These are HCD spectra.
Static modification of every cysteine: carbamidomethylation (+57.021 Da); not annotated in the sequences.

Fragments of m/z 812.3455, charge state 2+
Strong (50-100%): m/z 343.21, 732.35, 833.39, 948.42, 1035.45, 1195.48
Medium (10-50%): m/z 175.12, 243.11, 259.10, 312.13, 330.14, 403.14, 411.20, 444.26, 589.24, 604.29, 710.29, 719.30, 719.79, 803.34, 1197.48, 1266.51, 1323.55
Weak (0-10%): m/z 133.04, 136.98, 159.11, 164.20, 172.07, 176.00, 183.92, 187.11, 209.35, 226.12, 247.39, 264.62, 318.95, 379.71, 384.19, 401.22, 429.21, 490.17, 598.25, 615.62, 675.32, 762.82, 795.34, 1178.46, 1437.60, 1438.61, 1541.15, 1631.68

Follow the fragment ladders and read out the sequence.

The precursor ion (m/z 812.3455, charge 2+) has a neutral mass of 1622.676 Da.

y ladder from the C-terminus, baseline water + proton = 19.018:
y1 175.12: +156.10 = R
y3 343.21: +168.09 = perhaps A + P (order unknown)
y4 444.26: +101.05 = T
y5 604.29: +160.03 = C(+57.02)
y6 675.32: +71.03 = A
y7 732.35: +57.03 = G
y8 833.39: +101.04 = T
y9 948.42: +115.03 = D
y10 1035.45: +87.03 = S
y11 1195.48: +160.03 = C(+57.02)
y12 1266.51: +71.03 = A
y13 1323.55: +57.04 = G
y ion 1437.60: +114.05 = maybe N, or G + G
Between the last y ion and the whole peptide (MH+): 186.08 = perhaps W, or A + D, or E + G, or S + V (order unknown)

b-ion series, N-terminus onward, starting at 1.007 (a proton):
b2 187.11: +186.10 = perhaps S + V (order unknown)
b ion 429.21: +242.10 = perhaps N + Q (order unknown)
b ion 589.24: +160.03 = C(+57.02)

Combined: {186.10}{114.05}GACSDTGACT{168.09}R. These steps give only the mass of each gap.

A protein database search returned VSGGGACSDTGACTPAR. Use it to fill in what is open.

186.10 = VS (calculated 186.100)
114.05 = GG (calculated 114.043)
168.09 = PA (calculated 168.090)
Peptide mass: 1622.678 Da (calculated).

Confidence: 99%
Ion assignments: 175.12 is y_1, 343.21 is y_3, 444.26 is y_4, 604.29 is y_5, 675.32 is y_6, 732.35 is y_7, 833.39 is y_8, 948.42 is y_9, 1035.45 is y_10, 1195.48 is y_11, 598.25 is y_11++, 1266.51 is y_12, 1323.55 is y_13, 1437.60 is y_15, 719.30 is y_15++, 762.82 is y_16++, 187.11 is b_2, 429.21 is b_6, 589.24 is b_7, 1178.46 is y_11-NH3, 710.29 is y_15-H2O++, 226.12 is b_3-H2O, 411.20 is b_6-H2O, 159.11 is a_2, 401.22 is a_6, 803.34 is p-H2O++, 172.07 is int GGG, 243.11 is int GGGA, 259.10 is int SGGG, 133.04 is immonium C(cam), 1438.61 is y_15 isotope